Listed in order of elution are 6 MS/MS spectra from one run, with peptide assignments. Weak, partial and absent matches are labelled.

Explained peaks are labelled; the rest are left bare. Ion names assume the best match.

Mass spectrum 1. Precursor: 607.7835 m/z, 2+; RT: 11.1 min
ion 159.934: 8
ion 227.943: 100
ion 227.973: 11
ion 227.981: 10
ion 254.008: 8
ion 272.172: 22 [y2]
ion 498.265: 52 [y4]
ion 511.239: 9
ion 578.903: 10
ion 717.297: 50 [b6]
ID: RC[Carbamidomethyl]TPSDPEPR 60%

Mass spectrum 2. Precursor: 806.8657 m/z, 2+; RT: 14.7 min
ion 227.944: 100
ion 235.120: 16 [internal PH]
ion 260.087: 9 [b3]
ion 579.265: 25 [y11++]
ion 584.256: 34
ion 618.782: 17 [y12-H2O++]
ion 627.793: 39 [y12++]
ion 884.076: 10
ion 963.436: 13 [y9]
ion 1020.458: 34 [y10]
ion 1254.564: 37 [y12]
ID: GDSVPHGTGSETESPR 90%

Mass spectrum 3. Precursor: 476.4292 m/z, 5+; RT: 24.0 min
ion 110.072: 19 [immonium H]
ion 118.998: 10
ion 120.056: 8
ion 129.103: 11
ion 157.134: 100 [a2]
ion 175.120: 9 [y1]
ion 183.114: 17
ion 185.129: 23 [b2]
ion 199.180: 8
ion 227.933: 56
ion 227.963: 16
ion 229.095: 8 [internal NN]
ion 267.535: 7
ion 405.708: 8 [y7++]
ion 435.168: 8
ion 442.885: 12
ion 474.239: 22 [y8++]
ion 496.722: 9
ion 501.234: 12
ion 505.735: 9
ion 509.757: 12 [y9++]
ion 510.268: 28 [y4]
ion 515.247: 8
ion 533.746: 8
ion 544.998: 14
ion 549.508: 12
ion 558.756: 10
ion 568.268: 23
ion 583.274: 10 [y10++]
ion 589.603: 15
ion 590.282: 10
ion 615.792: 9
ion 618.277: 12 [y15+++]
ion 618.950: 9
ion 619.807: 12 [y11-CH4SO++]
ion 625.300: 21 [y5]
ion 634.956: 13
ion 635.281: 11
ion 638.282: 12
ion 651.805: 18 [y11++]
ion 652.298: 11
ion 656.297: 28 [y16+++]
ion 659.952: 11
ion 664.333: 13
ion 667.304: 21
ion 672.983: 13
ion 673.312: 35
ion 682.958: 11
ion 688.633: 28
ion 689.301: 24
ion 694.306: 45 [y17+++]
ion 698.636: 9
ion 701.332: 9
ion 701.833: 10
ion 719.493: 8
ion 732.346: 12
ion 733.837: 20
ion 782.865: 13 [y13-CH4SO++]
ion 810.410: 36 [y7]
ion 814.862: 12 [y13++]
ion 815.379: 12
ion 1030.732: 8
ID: ALLNNSHYYHM[Oxidation]AHGKDFTSR 99%

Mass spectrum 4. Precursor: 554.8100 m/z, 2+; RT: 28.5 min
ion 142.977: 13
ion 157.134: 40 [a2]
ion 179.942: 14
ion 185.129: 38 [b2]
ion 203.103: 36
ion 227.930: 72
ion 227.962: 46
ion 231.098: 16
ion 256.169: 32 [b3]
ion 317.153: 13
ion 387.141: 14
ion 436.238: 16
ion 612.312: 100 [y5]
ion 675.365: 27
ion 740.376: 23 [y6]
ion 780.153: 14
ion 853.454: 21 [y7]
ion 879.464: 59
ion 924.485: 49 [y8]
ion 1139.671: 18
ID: AIALQPENPR 90%

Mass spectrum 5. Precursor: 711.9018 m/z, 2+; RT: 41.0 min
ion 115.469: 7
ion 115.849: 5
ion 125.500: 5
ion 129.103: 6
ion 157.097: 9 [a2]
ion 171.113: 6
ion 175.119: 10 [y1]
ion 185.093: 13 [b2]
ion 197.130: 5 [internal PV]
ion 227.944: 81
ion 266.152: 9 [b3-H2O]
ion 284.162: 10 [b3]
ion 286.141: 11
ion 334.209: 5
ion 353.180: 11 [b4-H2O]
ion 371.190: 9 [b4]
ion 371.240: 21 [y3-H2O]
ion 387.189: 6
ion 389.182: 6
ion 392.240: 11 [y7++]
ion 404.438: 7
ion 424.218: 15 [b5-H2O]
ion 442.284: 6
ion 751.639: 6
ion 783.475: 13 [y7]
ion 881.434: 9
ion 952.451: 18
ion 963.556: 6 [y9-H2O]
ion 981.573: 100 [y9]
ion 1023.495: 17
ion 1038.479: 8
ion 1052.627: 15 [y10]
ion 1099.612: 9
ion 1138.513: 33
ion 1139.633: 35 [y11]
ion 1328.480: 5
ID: SPVSAPTPPISLTR 90%

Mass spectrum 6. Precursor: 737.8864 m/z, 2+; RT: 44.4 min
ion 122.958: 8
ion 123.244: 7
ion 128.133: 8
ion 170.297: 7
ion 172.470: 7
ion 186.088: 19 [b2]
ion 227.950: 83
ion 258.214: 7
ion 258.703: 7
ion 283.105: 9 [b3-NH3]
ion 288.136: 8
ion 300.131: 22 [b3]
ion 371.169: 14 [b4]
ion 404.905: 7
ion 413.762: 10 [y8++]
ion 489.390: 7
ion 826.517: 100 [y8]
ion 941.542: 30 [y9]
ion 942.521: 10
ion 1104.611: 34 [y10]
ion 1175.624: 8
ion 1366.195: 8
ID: ANNAYDPASVLLAR 90%

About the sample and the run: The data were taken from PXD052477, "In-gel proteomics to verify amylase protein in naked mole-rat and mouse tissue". Species in the dataset: Mus musculus and Heterocephalus glaber. The protein sample was treated with trypsin for digestion. The peptide ions were fragmented by HCD; the mass spectrometer was Orbitrap Exploris 480.